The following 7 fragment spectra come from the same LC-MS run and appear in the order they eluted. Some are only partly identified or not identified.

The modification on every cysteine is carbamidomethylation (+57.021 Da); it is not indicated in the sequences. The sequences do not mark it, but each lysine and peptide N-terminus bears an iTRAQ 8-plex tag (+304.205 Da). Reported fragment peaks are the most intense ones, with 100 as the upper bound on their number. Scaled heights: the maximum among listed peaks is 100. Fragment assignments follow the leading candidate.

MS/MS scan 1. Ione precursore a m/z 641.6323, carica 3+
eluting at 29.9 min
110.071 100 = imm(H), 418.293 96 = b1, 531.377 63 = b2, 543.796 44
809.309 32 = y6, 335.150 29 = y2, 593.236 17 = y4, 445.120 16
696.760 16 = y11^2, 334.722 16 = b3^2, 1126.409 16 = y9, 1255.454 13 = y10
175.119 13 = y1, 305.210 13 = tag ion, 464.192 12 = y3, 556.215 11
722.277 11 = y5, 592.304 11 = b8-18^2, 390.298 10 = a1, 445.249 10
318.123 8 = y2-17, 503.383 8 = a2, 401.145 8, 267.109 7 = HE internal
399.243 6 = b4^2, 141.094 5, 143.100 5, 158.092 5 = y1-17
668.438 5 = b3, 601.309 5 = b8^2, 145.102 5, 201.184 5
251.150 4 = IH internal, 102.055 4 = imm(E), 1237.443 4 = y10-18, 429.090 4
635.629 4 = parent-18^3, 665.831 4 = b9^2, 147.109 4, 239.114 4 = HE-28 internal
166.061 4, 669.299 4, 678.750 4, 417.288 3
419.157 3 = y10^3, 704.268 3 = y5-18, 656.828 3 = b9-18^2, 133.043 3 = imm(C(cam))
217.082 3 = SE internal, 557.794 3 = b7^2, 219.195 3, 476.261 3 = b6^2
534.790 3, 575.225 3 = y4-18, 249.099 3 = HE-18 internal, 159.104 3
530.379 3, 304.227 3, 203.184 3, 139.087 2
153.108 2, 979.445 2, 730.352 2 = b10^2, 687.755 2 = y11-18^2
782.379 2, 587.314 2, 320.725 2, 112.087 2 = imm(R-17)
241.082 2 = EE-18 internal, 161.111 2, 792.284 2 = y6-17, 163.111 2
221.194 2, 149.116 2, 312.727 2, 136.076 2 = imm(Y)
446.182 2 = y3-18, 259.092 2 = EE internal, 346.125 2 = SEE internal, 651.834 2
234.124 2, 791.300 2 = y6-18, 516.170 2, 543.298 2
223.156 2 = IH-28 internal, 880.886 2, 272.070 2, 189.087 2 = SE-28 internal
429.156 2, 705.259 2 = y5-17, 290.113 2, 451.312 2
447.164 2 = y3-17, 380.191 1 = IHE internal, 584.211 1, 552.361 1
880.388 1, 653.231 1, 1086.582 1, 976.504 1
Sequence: IIHED[-18.0106]GYSEEECR
Assignment confidence: fairly high, 85%
Runners-up: another sequence or form (very low, 15%)
Mods: dehydration on D5
Theoretical neutral mass: 1921.8783 Da
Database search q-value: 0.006
Observed mass: 1921.875 Da

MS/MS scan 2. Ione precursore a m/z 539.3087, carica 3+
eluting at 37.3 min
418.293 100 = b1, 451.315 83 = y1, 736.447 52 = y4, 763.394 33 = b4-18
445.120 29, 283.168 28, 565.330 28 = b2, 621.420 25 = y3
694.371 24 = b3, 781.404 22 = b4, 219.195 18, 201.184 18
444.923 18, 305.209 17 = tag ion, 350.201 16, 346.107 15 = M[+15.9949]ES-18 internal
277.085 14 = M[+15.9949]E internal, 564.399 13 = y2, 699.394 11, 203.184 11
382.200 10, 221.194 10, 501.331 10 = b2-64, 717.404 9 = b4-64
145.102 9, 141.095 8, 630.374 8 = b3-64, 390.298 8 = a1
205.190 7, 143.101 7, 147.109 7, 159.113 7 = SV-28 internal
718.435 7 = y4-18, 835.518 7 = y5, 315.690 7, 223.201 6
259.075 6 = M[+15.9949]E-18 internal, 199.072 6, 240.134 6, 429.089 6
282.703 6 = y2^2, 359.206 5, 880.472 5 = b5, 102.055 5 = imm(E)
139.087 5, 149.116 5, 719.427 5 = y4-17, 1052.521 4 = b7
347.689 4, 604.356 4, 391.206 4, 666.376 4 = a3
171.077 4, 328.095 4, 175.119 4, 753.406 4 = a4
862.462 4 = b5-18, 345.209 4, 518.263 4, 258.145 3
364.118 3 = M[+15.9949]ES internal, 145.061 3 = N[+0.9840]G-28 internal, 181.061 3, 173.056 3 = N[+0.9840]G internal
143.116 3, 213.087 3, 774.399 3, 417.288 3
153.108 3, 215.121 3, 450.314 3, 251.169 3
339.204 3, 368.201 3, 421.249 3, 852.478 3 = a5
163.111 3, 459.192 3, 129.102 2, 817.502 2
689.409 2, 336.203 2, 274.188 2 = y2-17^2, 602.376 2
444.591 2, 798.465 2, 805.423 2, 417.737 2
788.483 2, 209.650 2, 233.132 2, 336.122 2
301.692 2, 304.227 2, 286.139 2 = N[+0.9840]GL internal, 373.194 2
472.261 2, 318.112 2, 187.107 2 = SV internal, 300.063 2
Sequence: IM[+15.9949]ESVN[+0.9840]GLK
Assignment confidence: high, 99%
Runners-up: none
Mods: oxidation on M2 and deamidation on N6
Theoretical neutral mass: 1614.9112 Da
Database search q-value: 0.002
Observed mass: 1614.904 Da

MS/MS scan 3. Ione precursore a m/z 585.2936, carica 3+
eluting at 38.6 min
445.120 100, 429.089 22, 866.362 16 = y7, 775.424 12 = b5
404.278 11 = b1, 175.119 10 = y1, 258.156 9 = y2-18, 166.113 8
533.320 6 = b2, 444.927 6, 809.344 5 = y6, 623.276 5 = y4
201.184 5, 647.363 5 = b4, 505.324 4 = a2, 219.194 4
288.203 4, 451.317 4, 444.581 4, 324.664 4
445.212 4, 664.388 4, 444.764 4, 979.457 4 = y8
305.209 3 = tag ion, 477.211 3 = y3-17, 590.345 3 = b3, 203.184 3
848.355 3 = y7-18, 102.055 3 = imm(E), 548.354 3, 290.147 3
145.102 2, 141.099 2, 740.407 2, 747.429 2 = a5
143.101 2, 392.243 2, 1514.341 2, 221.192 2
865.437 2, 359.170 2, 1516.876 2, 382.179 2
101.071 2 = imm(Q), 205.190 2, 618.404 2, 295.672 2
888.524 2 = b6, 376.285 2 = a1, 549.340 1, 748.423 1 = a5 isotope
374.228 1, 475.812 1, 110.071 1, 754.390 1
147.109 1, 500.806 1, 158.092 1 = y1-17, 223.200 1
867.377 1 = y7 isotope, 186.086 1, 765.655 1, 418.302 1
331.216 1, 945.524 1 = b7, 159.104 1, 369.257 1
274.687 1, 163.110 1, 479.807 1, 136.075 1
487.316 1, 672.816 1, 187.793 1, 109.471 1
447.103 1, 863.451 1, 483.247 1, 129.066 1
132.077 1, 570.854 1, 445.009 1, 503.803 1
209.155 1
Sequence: VEGGQLGGEEW[+31.9898]TR
Assignment confidence: fairly high, 85%
Runners-up: another sequence or form (very low, 15%)
Mods: dioxidation on W11
Theoretical neutral mass: 1752.8585 Da
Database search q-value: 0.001
Protein: SHC-transforming protein 1 (Shc1, Q5M824)
Observed mass: 1752.859 Da

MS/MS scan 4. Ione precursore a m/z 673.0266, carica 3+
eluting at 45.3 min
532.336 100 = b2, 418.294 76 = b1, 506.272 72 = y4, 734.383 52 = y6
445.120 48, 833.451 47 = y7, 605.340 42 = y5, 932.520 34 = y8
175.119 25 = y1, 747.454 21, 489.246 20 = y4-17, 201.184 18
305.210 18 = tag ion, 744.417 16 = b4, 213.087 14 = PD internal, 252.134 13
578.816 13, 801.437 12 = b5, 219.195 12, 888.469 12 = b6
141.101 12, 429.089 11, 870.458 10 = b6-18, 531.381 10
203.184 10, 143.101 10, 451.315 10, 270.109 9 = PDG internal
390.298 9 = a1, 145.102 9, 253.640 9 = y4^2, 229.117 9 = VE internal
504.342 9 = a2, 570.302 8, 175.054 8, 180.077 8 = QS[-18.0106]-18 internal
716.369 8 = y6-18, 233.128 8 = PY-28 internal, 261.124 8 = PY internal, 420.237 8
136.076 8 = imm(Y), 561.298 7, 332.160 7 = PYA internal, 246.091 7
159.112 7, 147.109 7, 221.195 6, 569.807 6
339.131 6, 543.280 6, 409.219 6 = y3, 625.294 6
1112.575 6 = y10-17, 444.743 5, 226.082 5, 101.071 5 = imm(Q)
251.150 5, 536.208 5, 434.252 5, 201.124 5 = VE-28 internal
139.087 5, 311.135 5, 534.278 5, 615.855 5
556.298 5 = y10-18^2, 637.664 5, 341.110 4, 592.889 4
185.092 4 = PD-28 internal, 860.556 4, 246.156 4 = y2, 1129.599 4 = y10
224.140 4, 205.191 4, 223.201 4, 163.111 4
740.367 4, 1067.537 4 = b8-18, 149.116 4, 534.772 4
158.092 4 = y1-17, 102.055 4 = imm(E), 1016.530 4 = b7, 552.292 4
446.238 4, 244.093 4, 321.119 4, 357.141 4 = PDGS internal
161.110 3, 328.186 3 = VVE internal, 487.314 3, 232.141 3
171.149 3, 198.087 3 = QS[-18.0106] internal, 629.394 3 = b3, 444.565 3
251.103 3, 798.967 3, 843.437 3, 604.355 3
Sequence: INPDGSQS[-18.0106]VVEVPYAR
Assignment confidence: fairly high, 90%
Runners-up: none
Mods: dehydration on S8
Theoretical neutral mass: 2016.0583 Da
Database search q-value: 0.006
Protein: Canopy FGF signaling regulator 2 (Cnpy2, F7F9V5)
Observed mass: 2016.058 Da

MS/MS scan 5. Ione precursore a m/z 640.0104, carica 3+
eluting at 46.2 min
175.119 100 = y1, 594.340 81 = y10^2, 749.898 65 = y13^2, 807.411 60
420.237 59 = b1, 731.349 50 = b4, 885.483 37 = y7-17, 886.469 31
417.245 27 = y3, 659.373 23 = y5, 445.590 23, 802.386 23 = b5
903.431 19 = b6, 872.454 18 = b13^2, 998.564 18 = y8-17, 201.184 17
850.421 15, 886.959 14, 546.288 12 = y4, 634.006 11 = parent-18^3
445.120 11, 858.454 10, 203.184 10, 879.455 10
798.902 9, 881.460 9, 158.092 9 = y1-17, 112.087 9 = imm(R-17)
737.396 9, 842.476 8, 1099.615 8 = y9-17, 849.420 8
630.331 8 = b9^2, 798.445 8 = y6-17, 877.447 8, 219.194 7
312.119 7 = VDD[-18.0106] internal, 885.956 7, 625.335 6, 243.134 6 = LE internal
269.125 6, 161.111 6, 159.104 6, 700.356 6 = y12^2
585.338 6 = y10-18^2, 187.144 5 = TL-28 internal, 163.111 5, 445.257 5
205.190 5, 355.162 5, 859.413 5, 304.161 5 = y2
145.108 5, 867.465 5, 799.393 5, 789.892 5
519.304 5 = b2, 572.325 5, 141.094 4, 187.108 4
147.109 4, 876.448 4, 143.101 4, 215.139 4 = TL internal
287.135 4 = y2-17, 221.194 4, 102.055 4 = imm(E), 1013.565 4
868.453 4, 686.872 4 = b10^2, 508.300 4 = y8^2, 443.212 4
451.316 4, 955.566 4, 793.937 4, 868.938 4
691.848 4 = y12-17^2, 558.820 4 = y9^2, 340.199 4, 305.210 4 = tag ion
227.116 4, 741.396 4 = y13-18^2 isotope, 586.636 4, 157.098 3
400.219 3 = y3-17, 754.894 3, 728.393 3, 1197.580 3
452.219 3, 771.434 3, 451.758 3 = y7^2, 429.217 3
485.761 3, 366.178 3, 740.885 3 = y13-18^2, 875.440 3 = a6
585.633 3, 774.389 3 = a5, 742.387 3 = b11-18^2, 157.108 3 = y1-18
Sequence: DVDD[-18.0106]ATLSRLELER
Assignment confidence: low, 45%
Runners-up: DVD[-18.0106]DATLSRLELER (low, 45%)
The doubt is over which residue is modified.
Protein: Peripherin (Prph, P21807)
Observed mass: 1917.009 Da

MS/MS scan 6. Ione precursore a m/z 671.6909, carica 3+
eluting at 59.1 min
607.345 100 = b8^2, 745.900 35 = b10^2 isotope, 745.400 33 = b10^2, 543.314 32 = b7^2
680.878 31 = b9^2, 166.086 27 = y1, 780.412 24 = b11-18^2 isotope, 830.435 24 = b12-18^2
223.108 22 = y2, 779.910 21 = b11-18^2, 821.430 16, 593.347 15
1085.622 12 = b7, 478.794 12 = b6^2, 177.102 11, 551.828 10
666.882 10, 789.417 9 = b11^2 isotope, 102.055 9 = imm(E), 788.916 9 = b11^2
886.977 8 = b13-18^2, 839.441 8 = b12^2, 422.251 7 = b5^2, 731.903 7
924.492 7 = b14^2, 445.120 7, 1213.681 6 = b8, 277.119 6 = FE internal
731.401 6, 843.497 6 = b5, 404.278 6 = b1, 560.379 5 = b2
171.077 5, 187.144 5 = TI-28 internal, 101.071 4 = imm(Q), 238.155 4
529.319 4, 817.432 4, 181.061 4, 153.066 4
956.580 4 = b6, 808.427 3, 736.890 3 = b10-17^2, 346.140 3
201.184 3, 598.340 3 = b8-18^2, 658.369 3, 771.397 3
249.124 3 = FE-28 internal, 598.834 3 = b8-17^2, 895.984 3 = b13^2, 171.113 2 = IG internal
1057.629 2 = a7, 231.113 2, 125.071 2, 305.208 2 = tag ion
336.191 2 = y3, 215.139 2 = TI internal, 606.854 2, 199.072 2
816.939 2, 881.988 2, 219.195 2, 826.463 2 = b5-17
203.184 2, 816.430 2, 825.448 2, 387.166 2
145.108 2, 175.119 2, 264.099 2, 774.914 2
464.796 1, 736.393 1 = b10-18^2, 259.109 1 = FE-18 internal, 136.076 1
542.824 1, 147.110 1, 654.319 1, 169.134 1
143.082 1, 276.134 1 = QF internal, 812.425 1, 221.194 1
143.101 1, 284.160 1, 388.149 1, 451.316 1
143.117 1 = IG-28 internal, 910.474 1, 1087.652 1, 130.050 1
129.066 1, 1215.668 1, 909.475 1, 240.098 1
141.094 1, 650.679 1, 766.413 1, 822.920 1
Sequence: VRPGELEQFESTIGF
Assignment confidence: high, 99%
Runners-up: none
Mods: only the fixed ones
Theoretical neutral mass: 2012.0522 Da
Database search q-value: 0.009
Protein: Erythrocyte membrane protein band 4.1-like 2 (Epb41l2, A0A0G2K162)
Observed mass: 2012.051 Da

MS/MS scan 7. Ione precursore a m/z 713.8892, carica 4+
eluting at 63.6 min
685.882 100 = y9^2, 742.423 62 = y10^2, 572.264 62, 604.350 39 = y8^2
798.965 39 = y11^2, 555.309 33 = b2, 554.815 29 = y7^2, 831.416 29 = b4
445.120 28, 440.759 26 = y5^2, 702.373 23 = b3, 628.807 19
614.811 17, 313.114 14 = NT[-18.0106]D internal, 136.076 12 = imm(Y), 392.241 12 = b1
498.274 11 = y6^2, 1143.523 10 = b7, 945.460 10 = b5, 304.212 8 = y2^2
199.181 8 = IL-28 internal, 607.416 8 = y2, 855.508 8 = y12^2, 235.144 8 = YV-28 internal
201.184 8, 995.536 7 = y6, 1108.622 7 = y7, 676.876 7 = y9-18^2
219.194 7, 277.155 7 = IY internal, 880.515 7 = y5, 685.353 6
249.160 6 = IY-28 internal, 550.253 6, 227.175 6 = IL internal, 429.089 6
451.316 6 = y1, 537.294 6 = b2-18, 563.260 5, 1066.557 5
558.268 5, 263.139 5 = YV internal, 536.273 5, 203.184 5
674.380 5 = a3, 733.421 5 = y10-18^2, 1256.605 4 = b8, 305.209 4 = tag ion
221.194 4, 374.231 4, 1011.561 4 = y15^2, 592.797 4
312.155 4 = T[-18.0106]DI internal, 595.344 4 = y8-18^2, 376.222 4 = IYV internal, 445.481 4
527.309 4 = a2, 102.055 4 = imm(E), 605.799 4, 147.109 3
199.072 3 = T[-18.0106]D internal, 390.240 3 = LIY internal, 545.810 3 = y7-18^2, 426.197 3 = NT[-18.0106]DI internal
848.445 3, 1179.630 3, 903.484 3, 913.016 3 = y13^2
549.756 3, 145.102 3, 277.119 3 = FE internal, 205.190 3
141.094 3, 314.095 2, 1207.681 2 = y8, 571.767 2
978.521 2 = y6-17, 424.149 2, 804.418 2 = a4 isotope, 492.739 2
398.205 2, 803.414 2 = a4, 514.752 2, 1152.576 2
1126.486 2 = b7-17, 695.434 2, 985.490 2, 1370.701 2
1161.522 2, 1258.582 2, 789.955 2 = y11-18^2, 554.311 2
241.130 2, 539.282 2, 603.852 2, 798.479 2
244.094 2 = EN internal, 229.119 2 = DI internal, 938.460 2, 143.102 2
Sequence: SYFENT[-18.0106]DILIYVIDSADRK
Assignment confidence: fairly high, 85%
Runners-up: another sequence or form (very low, 15%)
Mods: dehydration on T6
Theoretical neutral mass: 2851.5217 Da
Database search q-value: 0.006
Protein: ADP-ribosylation factor-like protein 3 (Arl3, P37996)
Observed mass: 2851.528 Da

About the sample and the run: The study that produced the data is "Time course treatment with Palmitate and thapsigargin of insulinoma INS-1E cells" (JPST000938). The origin of the sample is Rattus rattus. Sample conditions: material: INS-1E insulinoma cells; strain: INS-1E. The protease used was trypsin. Which instrument and fragmentation? LTQ Orbitrap Velos and HCD.